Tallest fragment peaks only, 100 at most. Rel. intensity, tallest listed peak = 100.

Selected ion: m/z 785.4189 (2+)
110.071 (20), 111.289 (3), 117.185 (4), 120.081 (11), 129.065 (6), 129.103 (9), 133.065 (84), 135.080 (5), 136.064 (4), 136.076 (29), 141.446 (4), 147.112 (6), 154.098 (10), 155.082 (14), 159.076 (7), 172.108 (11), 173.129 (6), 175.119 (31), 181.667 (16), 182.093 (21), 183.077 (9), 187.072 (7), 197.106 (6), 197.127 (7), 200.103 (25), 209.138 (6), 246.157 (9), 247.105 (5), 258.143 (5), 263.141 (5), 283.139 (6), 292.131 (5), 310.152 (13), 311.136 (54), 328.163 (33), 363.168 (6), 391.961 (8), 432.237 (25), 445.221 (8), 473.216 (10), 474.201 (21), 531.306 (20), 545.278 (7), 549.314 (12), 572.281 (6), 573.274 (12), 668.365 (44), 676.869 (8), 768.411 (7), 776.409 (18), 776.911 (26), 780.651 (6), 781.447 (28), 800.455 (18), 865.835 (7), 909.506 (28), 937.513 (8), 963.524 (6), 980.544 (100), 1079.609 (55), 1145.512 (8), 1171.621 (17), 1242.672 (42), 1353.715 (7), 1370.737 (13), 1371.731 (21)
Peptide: QAQYVAQLHVWAR
Assignment confidence: confident, 99%
Modified residues: none; Molecular formula: C72H108N22O18; Error: +1.3 ppm; Intensity explained: 69%; Bond coverage: 11 of 12; Protein's organism: Mycobacterium tuberculosis; Measured neutral mass: 1568.823 Da; Order not fixed by the main ion series: Q1-A2
Identified fragments: 110.071 (imm H), 136.076 (imm Y), 172.108 (a2), 175.119 (y1), 182.093 (b2-H2O), 183.077 (b2-NH3), 200.103 (b2), 246.157 (y2), 263.141 (internal YV), 292.131 (internal QY), 310.152 (b3-H2O), 311.136 (b3-NH3), 328.163 (b3), 363.168 (internal AQY), 432.237 (y3), 473.216 (b4-H2O), 474.201 (b4-NH3), 531.306 (y4), 572.281 (b5-H2O), 573.274 (b5-NH3), 668.365 (y5), 776.409 (precursor-H2O++), 776.911 (precursor-NH3++), 781.447 (y6), 909.506 (y7), 963.524 (y8-NH3), 980.544 (y8), 1079.609 (y9), 1242.672 (y10), 1353.715 (y11-NH3), 1370.737 (y11), 1371.731 (y11 13C)

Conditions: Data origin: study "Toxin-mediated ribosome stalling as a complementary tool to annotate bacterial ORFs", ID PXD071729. The biological material was derived from Mycobacterium tuberculosis H37Rv. Proteins were proteolysed with trypsin. Mass spectrometer: Orbitrap Eclipse.